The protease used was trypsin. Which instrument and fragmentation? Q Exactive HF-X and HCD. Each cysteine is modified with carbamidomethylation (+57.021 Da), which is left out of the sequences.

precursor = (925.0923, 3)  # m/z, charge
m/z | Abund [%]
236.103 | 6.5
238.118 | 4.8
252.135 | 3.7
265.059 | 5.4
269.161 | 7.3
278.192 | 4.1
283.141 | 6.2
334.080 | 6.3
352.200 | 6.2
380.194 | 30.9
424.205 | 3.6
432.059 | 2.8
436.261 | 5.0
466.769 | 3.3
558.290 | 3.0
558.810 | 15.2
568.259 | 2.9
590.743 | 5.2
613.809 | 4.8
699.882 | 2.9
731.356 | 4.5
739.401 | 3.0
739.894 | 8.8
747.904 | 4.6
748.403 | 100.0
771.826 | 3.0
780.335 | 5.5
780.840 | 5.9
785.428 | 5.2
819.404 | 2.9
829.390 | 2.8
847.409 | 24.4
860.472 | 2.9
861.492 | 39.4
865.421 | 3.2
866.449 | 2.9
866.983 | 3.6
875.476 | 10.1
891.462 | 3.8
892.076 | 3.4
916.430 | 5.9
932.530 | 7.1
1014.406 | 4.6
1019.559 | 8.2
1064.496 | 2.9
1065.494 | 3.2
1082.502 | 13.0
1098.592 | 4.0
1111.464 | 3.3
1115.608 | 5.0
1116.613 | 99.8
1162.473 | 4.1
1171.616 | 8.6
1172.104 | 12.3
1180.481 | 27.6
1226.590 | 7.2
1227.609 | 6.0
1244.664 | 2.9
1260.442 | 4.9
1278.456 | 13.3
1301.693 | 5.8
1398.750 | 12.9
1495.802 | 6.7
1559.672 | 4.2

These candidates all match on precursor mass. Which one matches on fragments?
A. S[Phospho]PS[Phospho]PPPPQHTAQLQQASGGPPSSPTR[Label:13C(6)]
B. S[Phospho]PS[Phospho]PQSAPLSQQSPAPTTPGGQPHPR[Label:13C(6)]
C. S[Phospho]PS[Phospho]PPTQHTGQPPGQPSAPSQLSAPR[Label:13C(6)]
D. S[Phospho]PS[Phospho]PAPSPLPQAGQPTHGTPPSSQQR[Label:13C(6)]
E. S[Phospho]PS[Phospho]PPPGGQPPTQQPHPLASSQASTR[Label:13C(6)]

S[Phospho]PS[Phospho]PPTQHTGQPPGQPSAPSQLSAPR[Label:13C(6)], listed as C. b and y ions with a match: 3 for A, 4 for B, 19 for C, 3 for D and 3 for E.

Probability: 98%
Fragment matches:
mz,ion
252.135,int. PPG
265.059,b2
278.192,y2
283.141,int. GQP
334.080,b3-98
380.194,int. GQPP
432.059,b3
436.261,y4
466.769,y9(2+)
558.810,y11(2+)
590.743,b11-98(2+)
699.882,y14(2+)
739.401,y15-18(2+)
739.894,y15-17(2+)
748.403,y15(2+)
780.335,b15-98(2+)
780.840,b15-98(2+)+i
861.492,y8
891.462,y18(2+)
932.530,y9
1019.559,y10
1098.592,y11-18
1116.613,y11
1171.616,y23(2+)
1180.481,b11-98
1244.664,y12
1260.442,b11-18
1278.456,b11
1301.693,y13
1398.750,y14
1495.802,y15
1559.672,b15-98